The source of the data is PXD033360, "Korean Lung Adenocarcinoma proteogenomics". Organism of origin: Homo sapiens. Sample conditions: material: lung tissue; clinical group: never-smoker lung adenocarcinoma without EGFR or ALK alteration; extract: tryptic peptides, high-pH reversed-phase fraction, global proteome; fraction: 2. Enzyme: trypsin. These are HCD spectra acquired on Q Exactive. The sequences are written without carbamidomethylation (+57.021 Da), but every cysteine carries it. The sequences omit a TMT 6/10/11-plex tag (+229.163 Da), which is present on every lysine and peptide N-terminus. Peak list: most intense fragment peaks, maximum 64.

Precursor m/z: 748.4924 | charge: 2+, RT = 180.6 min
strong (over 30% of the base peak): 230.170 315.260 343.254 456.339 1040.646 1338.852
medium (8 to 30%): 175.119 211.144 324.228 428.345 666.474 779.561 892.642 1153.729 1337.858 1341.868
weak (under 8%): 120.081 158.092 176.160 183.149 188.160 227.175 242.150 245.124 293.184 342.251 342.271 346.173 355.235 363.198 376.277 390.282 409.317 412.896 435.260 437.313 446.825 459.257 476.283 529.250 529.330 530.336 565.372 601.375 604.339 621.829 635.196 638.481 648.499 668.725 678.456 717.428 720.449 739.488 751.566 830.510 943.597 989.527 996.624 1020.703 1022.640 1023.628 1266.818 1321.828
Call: LIPLLLQLTSR, 0.99
Modifications: only the fixed ones
Chemical formula: C67[13C]4H127N16[15N]O17
Calculated monoisotopic mass: 1494.9700 Da
Error: +0.1 ppm
Bond coverage: 9 of 10
Ions assigned:
158.092,y1-NH3
175.119,y1
183.149,int. IP-CO
211.144,int. IP
227.175,int. LL
230.170,cleaved tag
242.150,int. LQ
245.124,y2-NH3
315.260,a1
324.228,int. IPL
343.254,b1
346.173,y3-NH3
355.235,int. LLQ
363.198,y3
428.345,a2
437.313,int. IPLL
456.339,b2
459.257,y4-NH3
476.283,y4
565.372,int. PLLLQ
604.339,y5
638.481,a4
666.474,b4
678.456,int. PLLLQL
717.428,y6
739.488,prec-H2O^2
751.566,a5
779.561,b5
830.510,y7
892.642,b6
943.597,y8
1020.703,b7
1022.640,y9-H2O
1023.628,y9-NH3
1040.646,y9
1153.729,y10